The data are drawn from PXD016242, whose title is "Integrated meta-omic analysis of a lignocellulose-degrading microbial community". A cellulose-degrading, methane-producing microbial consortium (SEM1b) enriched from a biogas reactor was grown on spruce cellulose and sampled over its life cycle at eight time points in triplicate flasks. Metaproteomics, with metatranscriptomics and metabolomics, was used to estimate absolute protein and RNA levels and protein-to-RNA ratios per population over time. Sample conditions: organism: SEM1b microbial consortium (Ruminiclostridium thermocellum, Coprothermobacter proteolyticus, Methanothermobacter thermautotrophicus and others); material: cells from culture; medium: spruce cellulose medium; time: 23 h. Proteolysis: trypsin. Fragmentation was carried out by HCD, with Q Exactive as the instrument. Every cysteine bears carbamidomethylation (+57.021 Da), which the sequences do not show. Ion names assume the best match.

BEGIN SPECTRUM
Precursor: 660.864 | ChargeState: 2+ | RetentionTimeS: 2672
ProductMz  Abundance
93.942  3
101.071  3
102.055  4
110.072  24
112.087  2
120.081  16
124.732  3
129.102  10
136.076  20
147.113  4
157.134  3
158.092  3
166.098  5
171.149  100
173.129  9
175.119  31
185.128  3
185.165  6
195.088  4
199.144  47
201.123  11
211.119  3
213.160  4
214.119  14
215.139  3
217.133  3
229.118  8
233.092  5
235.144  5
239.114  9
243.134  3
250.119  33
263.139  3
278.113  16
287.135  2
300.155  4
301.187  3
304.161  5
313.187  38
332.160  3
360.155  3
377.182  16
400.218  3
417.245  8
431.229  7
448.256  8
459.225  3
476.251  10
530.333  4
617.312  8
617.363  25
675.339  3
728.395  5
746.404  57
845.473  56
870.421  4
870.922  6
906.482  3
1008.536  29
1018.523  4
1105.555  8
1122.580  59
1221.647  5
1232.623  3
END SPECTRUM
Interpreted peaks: {"y1": 175.119, "y2": 304.161, "y3": 417.245, "y4": 530.333, "y5": 617.363, "y6": 746.404, "y7": 845.473, "y8": 1008.536, "y9": 1122.580, "y10": 1221.647, "b2": 199.144, "b3": 313.187, "b4": 476.251, "y1-NH3": 158.092, "y2-NH3": 287.135, "y3-NH3": 400.218, "y6-H2O": 728.395, "y9-NH3": 1105.555, "b4-NH3": 459.225, "a2": 171.149, "a4": 448.256, "int(SI-CO)": 173.129, "int(SI)": 201.123, "int(VN)": 214.119, "int(LQ[Deamidated]-CO)": 215.139, "int(VE)": 229.118, "int(YV-CO)": 235.144, "int(LQ[Deamidated])": 243.134, "int(NY-CO)": 250.119, "int(YV)": 263.139, "int(NY)": 278.113, "int(VNY)": 377.182, "Imm-E": 102.055, "Imm-R-NH3": 112.087, "Imm-Y": 136.076}
Match: VVNYVESILQ[Deamidated]R
Conf.: very strong, 99%
Other contenders: none found
Formula: C59H97N15O19
Explained intensity: 81%
Backbone bonds with an ion: 10 of 10
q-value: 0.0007
Protein match: Beta-lactamase domain protein (Cthe_1485, A3DFI5)
Location: 283-293
Order taken from the database: none